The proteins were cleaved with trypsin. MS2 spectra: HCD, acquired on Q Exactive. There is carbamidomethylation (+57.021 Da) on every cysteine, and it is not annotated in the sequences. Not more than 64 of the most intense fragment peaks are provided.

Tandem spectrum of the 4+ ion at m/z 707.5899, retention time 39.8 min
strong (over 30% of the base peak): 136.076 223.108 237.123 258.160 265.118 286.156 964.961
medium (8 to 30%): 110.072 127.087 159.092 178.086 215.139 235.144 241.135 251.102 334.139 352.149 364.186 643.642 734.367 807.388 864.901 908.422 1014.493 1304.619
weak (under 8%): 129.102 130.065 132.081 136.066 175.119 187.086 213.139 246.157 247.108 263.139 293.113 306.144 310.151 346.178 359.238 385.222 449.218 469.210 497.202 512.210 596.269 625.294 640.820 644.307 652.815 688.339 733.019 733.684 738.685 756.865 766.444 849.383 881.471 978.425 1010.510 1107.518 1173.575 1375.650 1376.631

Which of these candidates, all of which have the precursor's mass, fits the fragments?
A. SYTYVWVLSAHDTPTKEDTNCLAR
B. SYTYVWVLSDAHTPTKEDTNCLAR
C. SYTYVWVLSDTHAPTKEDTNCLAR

(C)

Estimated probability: 0.99
Ions assigned: 175.119 -> y1, 246.157 -> y2, 359.238 -> y3, 734.367 -> y6, 849.383 -> y7, 978.425 -> y8, 1304.619 -> y11, 652.815 -> y11^2+, 1375.650 -> y12, 688.339 -> y12^2+, 756.865 -> y13^2+, 807.388 -> y14^2+, 864.901 -> y15^2+, 908.422 -> y16^2+, 964.961 -> y17^2+, 643.642 -> y17^3+, 1014.493 -> y18^2+, 1107.518 -> y19^2+, 738.685 -> y19^3+, 251.102 -> b2, 352.149 -> b3, 644.307 -> y11-NH3^2+, 334.139 -> b3-H2O, 497.202 -> b4-H2O, 596.269 -> b5-H2O, 223.108 -> a2, 235.144 -> internal YV-CO, 237.123 -> internal YT-CO, 247.108 -> internal YT-H2O, 258.160 -> internal VW-CO, 263.139 -> internal YV, 265.118 -> internal YT, 286.156 -> internal VW, 310.151 -> internal THA, 346.178 -> internal TYV-H2O, 364.186 -> internal TYV, 385.222 -> internal VWV, 449.218 -> internal YVW, 110.072 -> imm H, 136.076 -> imm Y, 159.092 -> imm W
Likely co-fragmented peptide: EIYEDTYTLLR (2+), giving 766.444 -> y6, 881.471 -> y7, 1010.510 -> y8, 1173.575 -> y9